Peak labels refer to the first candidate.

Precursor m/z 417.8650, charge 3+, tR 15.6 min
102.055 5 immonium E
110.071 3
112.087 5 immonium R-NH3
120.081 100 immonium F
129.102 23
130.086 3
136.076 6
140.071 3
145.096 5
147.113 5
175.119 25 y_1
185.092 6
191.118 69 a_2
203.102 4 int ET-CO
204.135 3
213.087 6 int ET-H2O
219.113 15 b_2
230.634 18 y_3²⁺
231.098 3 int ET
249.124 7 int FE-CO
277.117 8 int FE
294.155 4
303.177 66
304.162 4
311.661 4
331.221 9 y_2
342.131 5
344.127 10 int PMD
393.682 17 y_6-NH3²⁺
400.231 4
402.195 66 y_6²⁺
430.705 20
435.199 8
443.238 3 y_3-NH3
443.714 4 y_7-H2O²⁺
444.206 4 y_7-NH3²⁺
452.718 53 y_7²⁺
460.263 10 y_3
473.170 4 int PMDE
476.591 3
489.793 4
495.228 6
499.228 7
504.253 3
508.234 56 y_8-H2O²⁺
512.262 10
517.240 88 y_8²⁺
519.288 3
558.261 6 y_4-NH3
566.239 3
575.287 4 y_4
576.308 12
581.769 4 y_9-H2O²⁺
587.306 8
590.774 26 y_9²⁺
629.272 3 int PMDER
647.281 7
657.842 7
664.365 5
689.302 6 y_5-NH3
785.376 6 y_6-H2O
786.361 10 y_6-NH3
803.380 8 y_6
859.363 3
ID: AFETPMDERR 99%
Mods: none; Calculated mass: 1250.5714 Da; Backbone bonds with an ion: 8 of 9; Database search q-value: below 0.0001; Protein's organism: Akkermansia muciniphila; Neutral mass: 1250.573 Da

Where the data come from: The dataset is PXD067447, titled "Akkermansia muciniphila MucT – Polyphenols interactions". Derived from Akkermansia muciniphila ATCC BAA-835. Recorded for this sample: strain: MucT (ATCC BAA-835); material: cells; medium: basal medium; treatment: vehicle control; time: 21 h. Digestion: trypsin. Instrument: Orbitrap Exploris 480 (fragmentation by HCD).